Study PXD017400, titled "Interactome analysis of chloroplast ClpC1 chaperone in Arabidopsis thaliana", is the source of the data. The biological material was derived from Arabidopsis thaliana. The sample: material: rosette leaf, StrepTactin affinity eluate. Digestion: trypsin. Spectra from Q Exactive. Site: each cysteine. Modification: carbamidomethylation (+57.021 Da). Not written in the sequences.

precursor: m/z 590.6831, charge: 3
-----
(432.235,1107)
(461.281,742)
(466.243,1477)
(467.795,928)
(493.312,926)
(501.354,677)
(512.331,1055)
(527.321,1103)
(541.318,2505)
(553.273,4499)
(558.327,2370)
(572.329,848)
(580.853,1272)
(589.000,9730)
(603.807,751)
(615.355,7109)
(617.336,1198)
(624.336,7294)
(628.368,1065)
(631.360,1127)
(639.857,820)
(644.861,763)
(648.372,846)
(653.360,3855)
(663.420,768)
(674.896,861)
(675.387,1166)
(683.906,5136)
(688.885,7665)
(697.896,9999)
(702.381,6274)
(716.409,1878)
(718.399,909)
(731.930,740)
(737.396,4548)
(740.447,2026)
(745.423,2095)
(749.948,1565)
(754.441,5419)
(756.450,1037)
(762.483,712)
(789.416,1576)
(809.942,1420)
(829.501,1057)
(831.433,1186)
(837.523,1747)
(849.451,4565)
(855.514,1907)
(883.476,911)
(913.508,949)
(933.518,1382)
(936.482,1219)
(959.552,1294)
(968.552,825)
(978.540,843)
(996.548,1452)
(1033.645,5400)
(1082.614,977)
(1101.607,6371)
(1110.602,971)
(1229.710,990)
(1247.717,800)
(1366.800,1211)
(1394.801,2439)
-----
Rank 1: GTIVGIKPAPVIASFSGR, fairly confident
Chemical formula: C81H136N22O22
Explained intensity: 24%
Bonds covered: 8 of 17
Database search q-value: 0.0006
Taxon: Arabidopsis thaliana
Labelled peaks: 466.243 is y4, 553.273 is y5, 737.396 is y7, 933.518 is y9, 1101.607 is y11, 1229.710 is y12, 615.355 is y12 2+, 749.948 is y15 2+, 837.523 is b9, 467.795 is b10 2+, 1033.645 is b11